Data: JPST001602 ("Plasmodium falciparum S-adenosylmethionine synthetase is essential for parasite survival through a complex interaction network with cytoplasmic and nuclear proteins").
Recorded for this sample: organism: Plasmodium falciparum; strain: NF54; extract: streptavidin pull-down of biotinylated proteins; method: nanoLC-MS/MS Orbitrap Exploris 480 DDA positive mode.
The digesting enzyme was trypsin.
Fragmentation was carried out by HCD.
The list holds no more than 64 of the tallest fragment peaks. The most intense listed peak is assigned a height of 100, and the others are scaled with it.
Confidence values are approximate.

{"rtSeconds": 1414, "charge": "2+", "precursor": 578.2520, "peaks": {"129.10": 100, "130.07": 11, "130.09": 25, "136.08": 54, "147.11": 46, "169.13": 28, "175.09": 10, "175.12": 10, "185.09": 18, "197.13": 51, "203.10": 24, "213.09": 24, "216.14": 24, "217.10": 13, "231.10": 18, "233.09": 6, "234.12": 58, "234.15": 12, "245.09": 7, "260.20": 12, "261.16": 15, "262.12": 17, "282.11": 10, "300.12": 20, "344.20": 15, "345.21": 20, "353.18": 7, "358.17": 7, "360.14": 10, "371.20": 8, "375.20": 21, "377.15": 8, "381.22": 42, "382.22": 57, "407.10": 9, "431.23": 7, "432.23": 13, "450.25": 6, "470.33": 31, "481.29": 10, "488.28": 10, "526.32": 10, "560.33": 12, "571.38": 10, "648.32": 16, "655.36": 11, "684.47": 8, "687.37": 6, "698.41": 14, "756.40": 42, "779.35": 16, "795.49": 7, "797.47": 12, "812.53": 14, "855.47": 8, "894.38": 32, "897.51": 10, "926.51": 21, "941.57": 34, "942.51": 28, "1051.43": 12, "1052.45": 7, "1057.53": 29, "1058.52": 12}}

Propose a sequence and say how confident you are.
1. NFDMC[Carbamidomethyl]INNK, 99%

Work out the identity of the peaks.
129.10,y1-H2O
130.09,y1-NH3
147.11,y1
234.12,a2
245.09,b2-NH3
261.16,y2
262.12,b2
358.17,y3-NH3
375.20,y3
377.15,b3
488.28,y4
648.32,y5
779.35,y6
894.38,y7

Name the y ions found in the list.
y1, y2, y3, y4, y5, y6 and y7.

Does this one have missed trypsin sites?
There are none.

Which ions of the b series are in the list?
b2 and b3.

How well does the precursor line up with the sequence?
With a calculated m/z of 578.2497, the error comes to +4.0 ppm.